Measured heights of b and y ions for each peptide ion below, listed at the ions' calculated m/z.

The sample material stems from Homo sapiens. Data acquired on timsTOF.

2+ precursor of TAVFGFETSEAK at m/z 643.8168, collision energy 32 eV
272.160 132 b3
347.193 44 y3
419.229 112 b4
434.225 137 y4
476.250 42 b5
535.272 95 y5
623.319 57 b6
664.315 252 y6
752.361 42 b7
811.383 415 y7
868.405 999 y8
1015.473 431 y9
1069.484 7 b10
1114.542 257 y10
1140.521 23 b11
1185.579 40 y11

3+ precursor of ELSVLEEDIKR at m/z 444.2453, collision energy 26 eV
395.209 841 y6++
451.751 999 y7++
501.285 812 y8++
531.325 216 y4
544.801 639 y9++
660.367 568 y5
789.410 439 y6
902.494 597 y7

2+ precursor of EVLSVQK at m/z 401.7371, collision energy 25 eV
275.171 588 y2
374.240 680 y3
461.272 999 y4
528.303 453 b5
574.356 432 y5
673.424 489 y6